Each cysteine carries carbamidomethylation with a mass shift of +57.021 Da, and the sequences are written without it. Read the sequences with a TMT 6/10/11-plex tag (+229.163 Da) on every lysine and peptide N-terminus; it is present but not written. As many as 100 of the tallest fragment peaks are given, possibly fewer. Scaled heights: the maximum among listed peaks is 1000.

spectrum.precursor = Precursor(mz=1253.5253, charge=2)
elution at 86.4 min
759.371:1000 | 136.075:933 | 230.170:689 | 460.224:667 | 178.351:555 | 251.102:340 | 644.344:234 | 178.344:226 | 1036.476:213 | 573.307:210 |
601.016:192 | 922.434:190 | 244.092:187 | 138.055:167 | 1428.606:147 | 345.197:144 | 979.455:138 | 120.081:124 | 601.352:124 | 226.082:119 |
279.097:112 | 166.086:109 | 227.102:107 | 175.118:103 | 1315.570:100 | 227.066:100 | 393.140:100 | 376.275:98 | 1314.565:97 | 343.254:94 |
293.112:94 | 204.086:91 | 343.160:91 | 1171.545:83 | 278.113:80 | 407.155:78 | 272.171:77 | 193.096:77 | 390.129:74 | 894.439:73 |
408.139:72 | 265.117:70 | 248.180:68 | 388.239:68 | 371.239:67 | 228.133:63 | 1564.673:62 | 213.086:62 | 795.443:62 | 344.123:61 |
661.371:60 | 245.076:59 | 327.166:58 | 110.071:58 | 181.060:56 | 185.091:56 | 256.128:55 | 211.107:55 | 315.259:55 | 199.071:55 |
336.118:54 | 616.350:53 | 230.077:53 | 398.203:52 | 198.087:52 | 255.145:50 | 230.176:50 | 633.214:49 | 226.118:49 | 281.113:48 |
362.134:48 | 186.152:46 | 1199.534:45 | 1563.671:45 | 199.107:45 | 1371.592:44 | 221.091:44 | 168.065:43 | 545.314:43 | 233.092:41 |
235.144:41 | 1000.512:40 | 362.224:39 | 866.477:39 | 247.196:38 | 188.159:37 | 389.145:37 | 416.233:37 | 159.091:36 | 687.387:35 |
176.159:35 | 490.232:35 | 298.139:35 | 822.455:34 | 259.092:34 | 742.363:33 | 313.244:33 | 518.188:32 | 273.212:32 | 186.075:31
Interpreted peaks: y1 = 166.086, y2 = 281.113, b1 = 345.197, b2 = 460.224, b3 = 573.307, b4 = 644.344, b5 = 759.371, b6 = 922.434, b7 = 979.455, b8 = 1036.476, b9 = 1199.534, b10 = 1314.565, b11 = 1371.592, b12 = 1428.606, a3 = 545.314, a4 = 616.350, a6 = 894.439, a9 = 1171.545, int DGG = 230.077, int YGG = 278.113, int DYG = 336.118, int VQD = 343.160, int DYE-H2O = 390.129, int DYGG = 393.140, int QDY = 407.155, int DYE = 408.139, imm(F) = 120.081, imm(Y) = 136.075, tag ion = 230.170, b10 M+1 = 1315.570
Assignment: DDLADYGGYDGGYVQDYEDF [secure]
Modifications: only the fixed ones | Elemental formula: C109[13C]4H149N22[15N]O42 | Explained intensity: 53% | Bond coverage: 14 of 19 | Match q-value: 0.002 | Protein match: Eukaryotic translation initiation factor 3 subunit J (EIF3J, O75822) | Protein positions: 238-257 | Species: Homo sapiens | Order not fixed by the main ion series: Y13-E18

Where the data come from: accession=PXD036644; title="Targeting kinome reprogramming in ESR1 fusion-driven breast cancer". Organisms in this study: Homo sapiens and Mus musculus. Recorded for this sample: material: patient-derived xenograft tumor; clinical group: ER-positive breast cancer; fraction: 04. The digesting enzyme was trypsin. Instrument and fragmentation method: LTQ Orbitrap, HCD.